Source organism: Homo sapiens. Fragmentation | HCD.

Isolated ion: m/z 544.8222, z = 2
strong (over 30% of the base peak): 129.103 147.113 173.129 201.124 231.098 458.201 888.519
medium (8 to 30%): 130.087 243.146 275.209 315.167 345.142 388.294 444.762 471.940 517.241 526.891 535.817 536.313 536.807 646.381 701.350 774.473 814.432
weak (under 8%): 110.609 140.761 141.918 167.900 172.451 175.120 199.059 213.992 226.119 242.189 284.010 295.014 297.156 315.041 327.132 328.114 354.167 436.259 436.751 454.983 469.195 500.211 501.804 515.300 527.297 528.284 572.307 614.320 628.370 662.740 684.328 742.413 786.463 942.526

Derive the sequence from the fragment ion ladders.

In neutral form, the 2+ precursor at m/z 544.8222 has a mass of 1087.630 Da.

From the C-terminus, the y series, with water plus one proton (19.018) as its origin:
y1 147.113: +128.095 = K
y2 275.209: +128.096 = K
y3 388.294: +113.085 = L/I
y5 646.381: +258.087 = a mass that would fit E + E
y6 774.473: +128.092 = K
y7 888.519: +114.046 = N
Going from the last y ion to the whole peptide (MH+): 200.12 = a gap that could be L/I + S, or T + V

b ladder, starting at 1.007 for a proton, read from the N-terminus:
b2 201.124: +200.117 = a gap that could be L/I + S, or T + V
b3 315.167: +114.043 = N
b5 572.307: +257.140 = a gap that could be E + K, or R + T
b6 701.350: +129.043 = E
b7 814.432: +113.082 = L/I
b8 942.526: +128.094 = K
The last b ion falls 128.10 short of MH+ minus water, which corresponds to K

From b 572.307, y 646.381 and the neutral mass: 129.04 = E

The steps fix (200.117 Da)NKEELKK, where a mass stands for residues that they leave open. Mass does not tell L from I, so L stands for either.

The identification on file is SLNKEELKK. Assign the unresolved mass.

SL accounts for the 200.117 gap (calc. 200.116).
Its calculated mass is 1087.624 Da, and the precursor gives 1087.630.

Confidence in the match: confident
What each peak is:
- y1-H2O, 129.103
- y1-NH3, 130.087
- y1, 147.113
- a2, 173.129
- b2, 201.124
- int LK, 242.189
- int NK, 243.146
- y2, 275.209
- b3-H2O, 297.156
- b3, 315.167
- y3, 388.294
- y7++, 444.762
- prec-H2O++, 535.817
- prec-NH3++, 536.313
- b5, 572.307
- y5-H2O, 628.370
- y5, 646.381
- b6-NH3, 684.328
- b6, 701.350
- y6, 774.473
- b7, 814.432
- y7, 888.519
- b8, 942.526